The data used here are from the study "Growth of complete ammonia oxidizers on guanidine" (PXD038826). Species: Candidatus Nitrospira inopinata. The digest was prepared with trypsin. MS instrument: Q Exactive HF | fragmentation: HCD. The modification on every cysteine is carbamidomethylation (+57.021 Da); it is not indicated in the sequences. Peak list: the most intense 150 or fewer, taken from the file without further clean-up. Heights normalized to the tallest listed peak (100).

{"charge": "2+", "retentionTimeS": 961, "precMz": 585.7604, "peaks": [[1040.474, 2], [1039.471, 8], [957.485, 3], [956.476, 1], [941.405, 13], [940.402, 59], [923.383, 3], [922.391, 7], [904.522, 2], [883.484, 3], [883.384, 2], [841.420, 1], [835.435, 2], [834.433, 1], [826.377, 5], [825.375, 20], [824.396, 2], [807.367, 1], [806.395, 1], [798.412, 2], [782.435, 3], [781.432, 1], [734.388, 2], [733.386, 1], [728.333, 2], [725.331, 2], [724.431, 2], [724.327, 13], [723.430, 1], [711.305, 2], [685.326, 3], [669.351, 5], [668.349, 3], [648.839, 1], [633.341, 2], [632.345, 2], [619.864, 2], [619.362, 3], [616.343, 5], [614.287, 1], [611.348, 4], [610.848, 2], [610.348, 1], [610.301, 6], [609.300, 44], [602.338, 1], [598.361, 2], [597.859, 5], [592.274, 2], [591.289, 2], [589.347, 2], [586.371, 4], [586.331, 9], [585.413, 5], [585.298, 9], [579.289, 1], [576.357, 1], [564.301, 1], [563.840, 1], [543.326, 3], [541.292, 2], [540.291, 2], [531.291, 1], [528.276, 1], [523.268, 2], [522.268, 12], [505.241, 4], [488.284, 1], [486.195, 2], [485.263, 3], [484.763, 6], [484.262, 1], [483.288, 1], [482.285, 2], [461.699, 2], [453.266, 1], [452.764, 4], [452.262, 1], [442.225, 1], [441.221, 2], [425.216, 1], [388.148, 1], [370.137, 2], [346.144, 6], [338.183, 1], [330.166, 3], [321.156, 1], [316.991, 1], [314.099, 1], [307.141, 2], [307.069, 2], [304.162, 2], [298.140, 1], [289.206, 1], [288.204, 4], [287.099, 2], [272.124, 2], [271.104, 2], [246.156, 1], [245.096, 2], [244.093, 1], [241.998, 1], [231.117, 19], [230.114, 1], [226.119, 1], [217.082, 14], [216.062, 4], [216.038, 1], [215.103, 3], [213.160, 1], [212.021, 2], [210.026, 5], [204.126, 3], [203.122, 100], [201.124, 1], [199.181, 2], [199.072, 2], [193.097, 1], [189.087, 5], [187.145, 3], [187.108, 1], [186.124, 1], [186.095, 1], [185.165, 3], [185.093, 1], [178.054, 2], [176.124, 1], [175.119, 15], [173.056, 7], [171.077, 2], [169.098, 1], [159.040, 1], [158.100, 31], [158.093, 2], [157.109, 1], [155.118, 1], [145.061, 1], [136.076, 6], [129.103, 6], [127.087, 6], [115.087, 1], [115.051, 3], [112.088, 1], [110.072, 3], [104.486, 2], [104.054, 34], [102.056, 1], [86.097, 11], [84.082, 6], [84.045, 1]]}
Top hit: MVDTDSPSYR
Estimated confidence: confident
Mods: none; Calculated monoisotopic mass: 1169.5023 Da; Matched intensity: 59%; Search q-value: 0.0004; From protein: Pyrophosphate--fructose 6-phosphate 1-phosphotransferase (pfkA, A0A0S4KQS3); Species: Candidatus Nitrospira; Residues whose order the peaks leave open: none
Annotation: a2 (203.12) | y8 (940.40) | y5 (609.30) | imm(M) (104.05) | y7 (825.38) | b2 (231.12) | y1 (175.12) | int. DT (217.08) | y8 iso1 (941.41) | y6 (724.33) | y4 (522.27) | y9 (1039.47) | y8-H2O (922.39) | b3 (346.14) | imm(Y) (136.08) | y5 iso1 (610.30) | int. DT-CO (189.09) | y7 iso1 (826.38) | y4-NH3 (505.24) | a2 iso1 (204.13) | y8-NH3 (923.38) | int. VD (215.10) | y6 iso1 (725.33) | y9 iso1 (1040.47) | y8-H2O^2+ (461.70) | y4 iso1 (523.27) | y5-NH3 (592.27) | int. DT-H2O (199.07) | y5-H2O (591.29) | int. SPS (272.12) | y1-NH3 (158.09) | int. VD-CO (187.11) | imm(R-NH3) (112.09) | y7-H2O (807.37) | y2-NH3 (321.16) | y3 (425.22) | int. SP (185.09) | y1 iso1 (176.12) | y2 (338.18) | y1-H2O (157.11)